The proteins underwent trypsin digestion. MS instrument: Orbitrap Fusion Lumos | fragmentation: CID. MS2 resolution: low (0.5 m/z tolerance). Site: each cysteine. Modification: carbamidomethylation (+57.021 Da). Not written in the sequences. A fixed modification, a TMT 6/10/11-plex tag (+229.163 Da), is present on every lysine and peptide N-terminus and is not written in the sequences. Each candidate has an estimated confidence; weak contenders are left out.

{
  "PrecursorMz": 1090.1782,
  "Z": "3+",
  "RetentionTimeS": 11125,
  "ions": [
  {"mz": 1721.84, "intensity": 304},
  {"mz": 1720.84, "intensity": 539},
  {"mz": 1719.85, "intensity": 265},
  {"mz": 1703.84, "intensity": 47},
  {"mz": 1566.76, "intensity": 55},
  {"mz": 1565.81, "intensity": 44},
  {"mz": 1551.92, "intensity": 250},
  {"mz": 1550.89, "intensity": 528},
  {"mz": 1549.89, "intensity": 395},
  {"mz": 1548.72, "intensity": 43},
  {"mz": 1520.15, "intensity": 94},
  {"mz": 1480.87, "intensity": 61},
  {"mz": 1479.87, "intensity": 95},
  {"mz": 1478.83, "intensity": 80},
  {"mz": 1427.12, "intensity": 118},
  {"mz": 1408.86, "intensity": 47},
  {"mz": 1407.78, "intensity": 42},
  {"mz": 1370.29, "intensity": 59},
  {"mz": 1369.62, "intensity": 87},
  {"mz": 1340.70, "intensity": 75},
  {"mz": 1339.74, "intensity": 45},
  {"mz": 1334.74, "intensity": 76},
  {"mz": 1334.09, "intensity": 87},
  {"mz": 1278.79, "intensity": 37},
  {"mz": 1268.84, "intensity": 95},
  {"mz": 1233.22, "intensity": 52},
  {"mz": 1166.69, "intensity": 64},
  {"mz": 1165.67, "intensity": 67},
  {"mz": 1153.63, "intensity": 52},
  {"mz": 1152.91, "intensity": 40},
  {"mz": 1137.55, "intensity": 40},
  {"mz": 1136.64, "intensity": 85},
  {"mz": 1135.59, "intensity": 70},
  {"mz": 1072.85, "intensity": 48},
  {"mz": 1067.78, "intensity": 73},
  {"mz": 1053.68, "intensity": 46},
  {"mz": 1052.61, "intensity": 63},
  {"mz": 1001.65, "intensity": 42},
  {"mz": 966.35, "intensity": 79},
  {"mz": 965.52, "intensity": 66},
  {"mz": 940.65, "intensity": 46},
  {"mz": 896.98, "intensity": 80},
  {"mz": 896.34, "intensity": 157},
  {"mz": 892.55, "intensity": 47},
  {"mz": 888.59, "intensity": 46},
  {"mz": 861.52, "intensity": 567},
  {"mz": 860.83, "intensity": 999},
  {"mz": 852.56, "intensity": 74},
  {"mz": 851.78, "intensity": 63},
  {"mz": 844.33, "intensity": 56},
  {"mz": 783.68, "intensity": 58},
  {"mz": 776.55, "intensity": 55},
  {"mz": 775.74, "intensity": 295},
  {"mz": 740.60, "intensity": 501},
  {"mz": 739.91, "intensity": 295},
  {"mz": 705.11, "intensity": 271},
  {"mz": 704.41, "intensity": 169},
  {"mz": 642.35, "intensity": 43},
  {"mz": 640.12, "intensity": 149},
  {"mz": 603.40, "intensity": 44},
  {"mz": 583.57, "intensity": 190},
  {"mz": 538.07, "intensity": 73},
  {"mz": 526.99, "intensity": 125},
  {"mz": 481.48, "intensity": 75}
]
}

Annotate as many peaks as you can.
860.83 y17(2+), 1549.89 b11, 775.74 b11(2+), 739.91 b10(2+), 1719.85 y17, 583.57 b7(2+), 704.41 b9(2+), 896.34 y18(2+), 640.12 b8(2+), 526.99 b6(2+), 1334.09 b22(2+), 1478.83 b10, 1067.78 b17(2+), 1135.59 y11, 1165.67 b7, 783.68 y15(2+), 892.55 b5, 1703.84 b13, 1339.74 y13, 1565.81 y15, 603.40 y6, 642.35 b3, 1548.72 y15-NH3, 1407.78 b9, 1152.91 b19(2+), 1278.79 b8

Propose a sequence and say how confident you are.
HFQSYCLLEAAPGPEGFGLCAMANGEGR [99%]

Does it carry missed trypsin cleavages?
No missed sites.

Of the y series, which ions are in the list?
y6, y11, y13, y15, y17 and y18.

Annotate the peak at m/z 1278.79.
The annotation at m/z 1278.79 is b8, which stands for the first 8 residues (HFQSYCLL), charge 1+.